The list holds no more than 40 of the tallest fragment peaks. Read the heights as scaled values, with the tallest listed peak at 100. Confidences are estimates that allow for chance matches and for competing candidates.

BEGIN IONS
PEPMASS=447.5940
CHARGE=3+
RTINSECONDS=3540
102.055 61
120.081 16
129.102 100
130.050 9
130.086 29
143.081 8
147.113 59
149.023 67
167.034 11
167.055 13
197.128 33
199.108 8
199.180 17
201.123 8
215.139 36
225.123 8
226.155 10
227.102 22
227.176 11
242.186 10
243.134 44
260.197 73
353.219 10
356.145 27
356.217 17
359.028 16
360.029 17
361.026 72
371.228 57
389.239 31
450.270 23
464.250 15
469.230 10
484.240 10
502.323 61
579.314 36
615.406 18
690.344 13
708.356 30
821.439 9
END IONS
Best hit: ELKPEELIEIK (99%)
Modified residues: none; Monoisotopic mass: 1339.7599 Da; Explained intensity: 74%; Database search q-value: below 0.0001; Neutral mass: 1339.760 Da
Labelled peaks: 102.055 -> a1, 129.102 -> y1-H2O, 130.086 -> y1-NH3, 147.113 -> y1, 199.108 -> internal PE-CO, 199.180 -> internal LI-CO, 215.139 -> a2, 225.123 -> b2-H2O, 226.155 -> internal KP, 227.102 -> internal PE, 227.176 -> internal LI, 242.186 -> y2-H2O, 243.134 -> b2, 260.197 -> y2, 353.219 -> b3-H2O, 356.145 -> internal PEE, 356.217 -> internal ELI, 371.228 -> b3, 389.239 -> y3, 450.270 -> b4-H2O, 469.230 -> internal PEEL, 484.240 -> internal KPEE, 502.323 -> y4, 579.314 -> b5-H2O, 615.406 -> y5, 708.356 -> b6-H2O, 821.439 -> b7-H2O

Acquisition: Sample organism: Drosophila melanogaster. Digested with trypsin. MS/MS on Q Exactive, fragmentation by HCD.